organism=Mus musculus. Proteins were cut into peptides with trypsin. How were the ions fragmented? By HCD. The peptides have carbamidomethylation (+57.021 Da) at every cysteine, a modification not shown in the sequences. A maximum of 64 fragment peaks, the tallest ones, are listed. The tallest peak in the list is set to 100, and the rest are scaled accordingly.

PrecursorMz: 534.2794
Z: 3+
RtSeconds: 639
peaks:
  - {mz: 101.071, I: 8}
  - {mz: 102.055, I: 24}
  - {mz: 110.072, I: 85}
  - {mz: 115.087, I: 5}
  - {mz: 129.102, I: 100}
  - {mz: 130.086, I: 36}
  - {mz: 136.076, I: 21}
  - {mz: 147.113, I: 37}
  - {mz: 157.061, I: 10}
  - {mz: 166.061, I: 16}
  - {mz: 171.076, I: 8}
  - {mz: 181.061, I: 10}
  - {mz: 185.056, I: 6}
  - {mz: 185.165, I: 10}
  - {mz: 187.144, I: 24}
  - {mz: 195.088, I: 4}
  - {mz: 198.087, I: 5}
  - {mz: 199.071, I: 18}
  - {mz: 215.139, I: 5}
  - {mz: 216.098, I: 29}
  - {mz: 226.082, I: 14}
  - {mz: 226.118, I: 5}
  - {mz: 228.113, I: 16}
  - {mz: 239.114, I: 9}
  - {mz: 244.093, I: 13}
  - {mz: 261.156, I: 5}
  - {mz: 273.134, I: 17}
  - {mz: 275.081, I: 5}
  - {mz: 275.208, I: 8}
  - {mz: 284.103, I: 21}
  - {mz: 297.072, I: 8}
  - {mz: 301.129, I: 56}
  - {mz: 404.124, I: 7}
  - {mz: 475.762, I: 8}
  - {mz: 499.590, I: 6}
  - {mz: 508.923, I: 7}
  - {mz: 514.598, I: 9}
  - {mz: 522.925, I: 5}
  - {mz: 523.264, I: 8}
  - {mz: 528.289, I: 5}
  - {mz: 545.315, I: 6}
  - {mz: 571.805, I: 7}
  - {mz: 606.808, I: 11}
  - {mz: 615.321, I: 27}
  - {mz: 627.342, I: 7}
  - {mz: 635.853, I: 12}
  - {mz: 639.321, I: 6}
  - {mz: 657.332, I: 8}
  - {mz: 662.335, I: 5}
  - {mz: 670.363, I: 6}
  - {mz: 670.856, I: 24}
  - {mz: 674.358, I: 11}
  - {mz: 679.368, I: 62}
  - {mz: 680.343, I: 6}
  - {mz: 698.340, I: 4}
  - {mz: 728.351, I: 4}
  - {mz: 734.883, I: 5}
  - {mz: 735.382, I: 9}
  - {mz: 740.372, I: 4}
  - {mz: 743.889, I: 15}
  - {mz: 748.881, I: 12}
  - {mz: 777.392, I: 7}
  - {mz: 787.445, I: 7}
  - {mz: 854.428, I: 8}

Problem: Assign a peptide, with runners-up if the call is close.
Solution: NESARQQLERQNK
Match probability: 99%
Close rivals: none

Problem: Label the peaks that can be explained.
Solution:
147.113,y1+
261.156,y2+
545.315,y4+
674.358,y5+
787.445,y6+
635.853,y10++
679.368,y11++
743.889,y12++
244.093,b2+
606.808,b10++
129.102,y1-H2O+
130.086,y1-NH3+
528.289,y4-NH3+
657.332,y5-NH3+
627.342,y10-NH3++
670.363,y11-H2O++
670.856,y11-NH3++
734.883,y12-H2O++
735.382,y12-NH3++
226.082,b2-H2O+
216.098,a2+
101.071,imm Q
102.055,imm E